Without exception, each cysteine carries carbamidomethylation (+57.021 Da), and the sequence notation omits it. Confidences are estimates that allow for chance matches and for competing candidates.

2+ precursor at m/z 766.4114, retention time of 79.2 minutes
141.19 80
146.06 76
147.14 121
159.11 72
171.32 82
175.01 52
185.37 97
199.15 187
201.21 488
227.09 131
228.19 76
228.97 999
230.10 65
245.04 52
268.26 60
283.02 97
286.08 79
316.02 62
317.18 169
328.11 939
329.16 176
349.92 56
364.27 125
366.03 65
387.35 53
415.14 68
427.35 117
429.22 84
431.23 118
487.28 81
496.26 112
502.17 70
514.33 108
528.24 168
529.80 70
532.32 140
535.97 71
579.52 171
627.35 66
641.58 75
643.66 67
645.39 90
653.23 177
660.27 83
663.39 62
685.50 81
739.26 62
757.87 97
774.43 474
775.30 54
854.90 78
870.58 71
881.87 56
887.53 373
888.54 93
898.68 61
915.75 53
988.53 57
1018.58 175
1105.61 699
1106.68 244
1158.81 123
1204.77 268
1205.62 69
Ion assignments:
b2	228.97
b3	328.11
y10	1105.61
a2	201.21
y7	774.43
y8	887.53
y11	1204.77
y10 isotope	1106.68
y9	1018.58
y3	317.18
y5	532.32
y1	147.14
y4	431.23
b4	427.35
b5-H2O	496.26
b5	514.33
y8 isotope	888.54
b6	645.39
y6	660.27
y8-NH3	870.58
y11 isotope	1205.62
b6-H2O	627.35
y7 isotope	775.30
Likeliest peptide: DLVVSMLNQTNGLK [very strong]
PTMs: none | Chemical formula: C65H114N18O22S | Calculated monoisotopic mass: 1530.8076 Da | Precursor mass error: +0.4 ppm | Intensity explained: 63% | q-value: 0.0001 | Neutral mass: 1530.808 Da

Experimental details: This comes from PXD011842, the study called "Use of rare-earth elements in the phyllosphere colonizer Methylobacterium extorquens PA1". The sample under study is from Methylorubrum extorquens PA1. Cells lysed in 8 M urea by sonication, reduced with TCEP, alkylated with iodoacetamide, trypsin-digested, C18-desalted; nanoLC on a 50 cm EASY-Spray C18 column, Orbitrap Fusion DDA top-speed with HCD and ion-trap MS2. Sample details: strain: PA1; material: bacterial cells. Digestion of the proteins employed trypsin. Note that the data were acquired on Orbitrap Fusion with HCD fragmentation. Low-resolution MS/MS; allow 0.5 m/z on fragment masses.